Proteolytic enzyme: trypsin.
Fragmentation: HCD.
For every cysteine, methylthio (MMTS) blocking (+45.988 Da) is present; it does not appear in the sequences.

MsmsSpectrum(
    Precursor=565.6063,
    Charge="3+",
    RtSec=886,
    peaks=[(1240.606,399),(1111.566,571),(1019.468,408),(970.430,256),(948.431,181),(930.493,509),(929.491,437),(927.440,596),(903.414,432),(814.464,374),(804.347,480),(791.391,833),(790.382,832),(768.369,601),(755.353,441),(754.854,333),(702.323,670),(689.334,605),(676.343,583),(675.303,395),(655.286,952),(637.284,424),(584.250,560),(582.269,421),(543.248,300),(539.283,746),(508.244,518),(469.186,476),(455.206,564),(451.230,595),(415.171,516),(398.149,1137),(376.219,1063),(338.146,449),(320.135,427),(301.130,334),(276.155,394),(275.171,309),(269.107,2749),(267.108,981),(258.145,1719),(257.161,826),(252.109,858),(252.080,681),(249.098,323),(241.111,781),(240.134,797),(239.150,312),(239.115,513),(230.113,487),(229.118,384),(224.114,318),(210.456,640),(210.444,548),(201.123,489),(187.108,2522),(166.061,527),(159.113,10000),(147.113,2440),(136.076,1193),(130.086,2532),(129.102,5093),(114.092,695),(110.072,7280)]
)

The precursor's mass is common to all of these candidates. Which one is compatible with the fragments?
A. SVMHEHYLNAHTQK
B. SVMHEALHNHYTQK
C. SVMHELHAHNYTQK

Option B.

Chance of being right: 99%
Interpreted peaks:
y1 +K 147.113
y2 +Q 275.171
y3 +T 376.219
y4 +Y 539.283
y5 +H 676.343
y6 +N 790.382
y7 +H 927.440
y9 +AL 1111.566
y10 +E 1240.606
y11^2+ +H 689.334
y12^2+ +M 754.854
b2 +SV 187.108
b4 +MH 455.206
b5 +E 584.250
b6 +A 655.286
b7 +L 768.369
b9 +HN 1019.468
y1-18 129.102
y1-17 130.086
y2-18 257.161
y2-17 258.145
a2 159.113
internal HN-28 224.114
internal TQ 230.113
internal HE-28 239.115
internal MH-28 241.111
internal HE-18 249.098
internal HN 252.109
internal HE 267.108
internal MH 269.107
internal HY 301.130
internal HEA-18 320.135
internal HEA 338.146
internal MHE 398.149
internal NHY 415.171
internal HEAL 451.230
internal MHEA 469.186
immonium H 110.072
immonium Y 136.076
y12^2+ M+1 755.353
y6 M+1 791.391